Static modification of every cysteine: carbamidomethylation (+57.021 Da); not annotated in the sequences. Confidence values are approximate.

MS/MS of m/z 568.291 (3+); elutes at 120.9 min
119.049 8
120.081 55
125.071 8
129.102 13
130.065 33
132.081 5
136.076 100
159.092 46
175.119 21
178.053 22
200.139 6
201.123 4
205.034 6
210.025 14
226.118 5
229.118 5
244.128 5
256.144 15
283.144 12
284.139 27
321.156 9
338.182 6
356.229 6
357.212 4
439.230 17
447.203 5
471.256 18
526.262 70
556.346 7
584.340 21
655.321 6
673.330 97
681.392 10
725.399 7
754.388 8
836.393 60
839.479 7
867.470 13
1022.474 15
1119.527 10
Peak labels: [(136.076, "imm Y"), (673.330, "y5"), (526.262, "y4"), (836.393, "y6"), (120.081, "imm F"), (159.092, "imm W"), (284.139, "internal PW"), (584.340, "b5"), (175.119, "y1"), (471.256, "b4"), (439.230, "y3"), (256.144, "internal PW-CO"), (1022.474, "y7"), (867.470, "b7"), (1119.527, "y8"), (681.392, "b6"), (321.156, "y2-NH3"), (556.346, "a5"), (839.479, "a7"), (655.321, "y5-H2O"), (356.229, "internal KNI"), (338.182, "y2"), (447.203, "internal PWY"), (229.118, "b2"), (244.128, "internal DK"), (201.123, "a2"), (357.212, "b3")]
Likeliest peptide: LDKNIPWYFSTYR
Confidence in the match: 99%
Other candidates: none
Bond coverage: 11 of 12; Protein's organism: Leishmania tarentolae; Measured neutral mass: 1701.851 Da; Residues the ladder does not order: L1-D2

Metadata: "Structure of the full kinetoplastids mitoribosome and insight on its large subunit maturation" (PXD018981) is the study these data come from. The study's record names Leishmania tarentolae and Trypanosoma cruzi cruzi. The protease here was trypsin. The instrument in this experiment was Q Exactive; ions were fragmented by HCD.